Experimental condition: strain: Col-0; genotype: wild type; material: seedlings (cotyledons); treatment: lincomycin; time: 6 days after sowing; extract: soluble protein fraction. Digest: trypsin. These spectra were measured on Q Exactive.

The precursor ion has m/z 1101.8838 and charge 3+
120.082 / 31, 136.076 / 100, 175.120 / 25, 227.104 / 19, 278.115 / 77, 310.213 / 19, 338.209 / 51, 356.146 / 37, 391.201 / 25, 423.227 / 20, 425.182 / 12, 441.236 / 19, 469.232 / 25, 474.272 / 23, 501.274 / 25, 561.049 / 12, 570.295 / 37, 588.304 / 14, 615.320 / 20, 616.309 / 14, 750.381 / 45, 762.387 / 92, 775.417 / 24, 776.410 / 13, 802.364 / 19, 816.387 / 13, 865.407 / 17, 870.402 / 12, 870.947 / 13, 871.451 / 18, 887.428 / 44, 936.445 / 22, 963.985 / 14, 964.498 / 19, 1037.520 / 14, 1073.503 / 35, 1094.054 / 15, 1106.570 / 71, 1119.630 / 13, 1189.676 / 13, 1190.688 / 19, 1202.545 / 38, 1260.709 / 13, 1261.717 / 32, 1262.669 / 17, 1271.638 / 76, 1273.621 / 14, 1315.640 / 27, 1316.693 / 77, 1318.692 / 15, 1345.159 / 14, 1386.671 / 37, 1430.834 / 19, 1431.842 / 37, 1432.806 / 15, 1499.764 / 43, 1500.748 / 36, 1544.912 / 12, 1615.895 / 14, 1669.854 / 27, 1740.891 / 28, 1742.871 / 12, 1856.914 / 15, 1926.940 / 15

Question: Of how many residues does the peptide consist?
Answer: A total of 29 residues.

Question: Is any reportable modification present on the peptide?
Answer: Yes; cyclisation to pyroglutamate on the N-terminus.

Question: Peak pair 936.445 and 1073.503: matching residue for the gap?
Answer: A difference of 137.058 is observed; it matches histidine (H), residue mass 137.059.

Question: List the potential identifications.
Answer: [Gln->pyro-Glu]-QLIYNFPEELFADAGILAIEHADFEGIER
Reliability: 99%

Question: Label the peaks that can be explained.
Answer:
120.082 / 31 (imm F), 136.076 / 100 (imm Y), 175.120 / 25 (y1), 227.104 / 19 (internal-PE), 278.115 / 77 (internal-YN), 310.213 / 19 (a3), 338.209 / 51 (b3), 356.146 / 37 (internal-PEE), 391.201 / 25 (internal-IYN), 423.227 / 20 (unknown), 425.182 / 12 (internal-YNF), 441.236 / 19 (unknown), 469.232 / 25 (internal-PEEL), 474.272 / 23 (y4), 501.274 / 25 (b4), 561.049 / 12 (unknown), 570.295 / 37 (unknown), 588.304 / 14 (unknown), 615.320 / 20 (b5), 616.309 / 14 (unknown), 750.381 / 45 (y6), 762.387 / 92 (b6), 775.417 / 24 (unknown), 776.410 / 13 (unknown), 802.364 / 19 (unknown), 816.387 / 13 (unknown), 865.407 / 17 (y7), 870.402 / 12 (unknown), 870.947 / 13 (y16^2), 871.451 / 18 (y16^2 iso1), 887.428 / 44 (unknown), 936.445 / 22 (y8), 963.985 / 14 (y18^2), 964.498 / 19 (unknown), 1037.520 / 14 (y19^2), 1073.503 / 35 (y9), 1094.054 / 15 (y20^2), 1106.570 / 71 (unknown), 1119.630 / 13 (unknown), 1189.676 / 13 (unknown), 1190.688 / 19 (unknown), 1202.545 / 38 (y10), 1260.709 / 13 (unknown), 1261.717 / 32 (unknown), 1262.669 / 17 (unknown), 1271.638 / 76 (y23^2), 1273.621 / 14 (unknown), 1315.640 / 27 (y11), 1316.693 / 77 (unknown), 1318.692 / 15 (unknown), 1345.159 / 14 (y24^2), 1386.671 / 37 (y12), 1430.834 / 19 (unknown), 1431.842 / 37 (unknown), 1432.806 / 15 (unknown), 1499.764 / 43 (y13), 1500.748 / 36 (b27^2), 1544.912 / 12 (unknown), 1615.895 / 14 (unknown), 1669.854 / 27 (y15), 1740.891 / 28 (y16), 1742.871 / 12 (unknown), 1856.914 / 15 (unknown), 1926.940 / 15 (y18)